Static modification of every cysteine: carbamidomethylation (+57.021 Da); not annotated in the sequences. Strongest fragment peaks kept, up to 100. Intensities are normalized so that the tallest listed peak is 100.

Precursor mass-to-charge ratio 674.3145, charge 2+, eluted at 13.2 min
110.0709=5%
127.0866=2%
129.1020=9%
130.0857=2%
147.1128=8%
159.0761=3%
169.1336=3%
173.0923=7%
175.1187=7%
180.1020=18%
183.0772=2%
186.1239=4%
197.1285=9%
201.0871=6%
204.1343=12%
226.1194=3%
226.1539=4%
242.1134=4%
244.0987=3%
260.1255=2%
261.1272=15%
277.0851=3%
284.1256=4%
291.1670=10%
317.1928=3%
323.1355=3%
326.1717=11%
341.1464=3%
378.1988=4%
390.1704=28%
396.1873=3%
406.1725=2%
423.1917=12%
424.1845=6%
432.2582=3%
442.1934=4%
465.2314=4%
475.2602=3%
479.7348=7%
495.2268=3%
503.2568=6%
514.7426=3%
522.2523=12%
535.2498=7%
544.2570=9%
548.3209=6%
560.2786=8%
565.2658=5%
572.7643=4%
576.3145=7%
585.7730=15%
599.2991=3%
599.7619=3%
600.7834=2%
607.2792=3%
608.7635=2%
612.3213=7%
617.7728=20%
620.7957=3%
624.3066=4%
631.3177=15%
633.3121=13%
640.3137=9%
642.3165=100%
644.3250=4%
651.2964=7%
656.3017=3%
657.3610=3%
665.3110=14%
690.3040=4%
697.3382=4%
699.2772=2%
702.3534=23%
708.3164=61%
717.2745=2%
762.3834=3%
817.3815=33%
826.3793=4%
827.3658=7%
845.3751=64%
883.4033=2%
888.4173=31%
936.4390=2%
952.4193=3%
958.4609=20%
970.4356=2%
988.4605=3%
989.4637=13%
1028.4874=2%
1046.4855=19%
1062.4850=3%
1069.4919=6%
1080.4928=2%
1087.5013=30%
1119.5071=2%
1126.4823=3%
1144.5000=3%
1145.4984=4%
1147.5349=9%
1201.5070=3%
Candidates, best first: {"EATGTADAANEAAR": 0.90}
Modifications: none; Formula: C52H86N18O24; Matched intensity: 24%; Backbone bonds with an ion: 10 of 13; Protein match: ARID/BRIGHT DNA binding domain-containing protein (TGME49_246170, S8ERL9); Species: Toxoplasma gondii; Measured neutral mass: 1346.614 Da; Order taken from the database: E1-A2, N10-E11
Fragment assignments:
175.1187 y1+
317.1928 y3+
560.2786 y5+
631.3177 y6+
702.3534 y7+
817.3815 y8+
888.4173 y9+
989.4637 y10+
1046.4855 y11+
1147.5349 y12+
201.0871 b2+
514.7426 y11-H2O++
565.2658 y12-H2O++
600.7834 y13-H2O++
183.0772 b2-H2O+
284.1256 b3-H2O+
341.1464 b4-H2O+
442.1934 b5-H2O+
173.0923 a2+
665.3110 precursor-H2O++
242.1134 int(TGT-H2O)
260.1255 int(TGT)

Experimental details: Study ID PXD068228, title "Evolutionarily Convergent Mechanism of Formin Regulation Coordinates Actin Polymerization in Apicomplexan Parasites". The sample analysed here came from Toxoplasma gondii ME49. The digest was prepared with trypsin. The data come from Orbitrap Eclipse.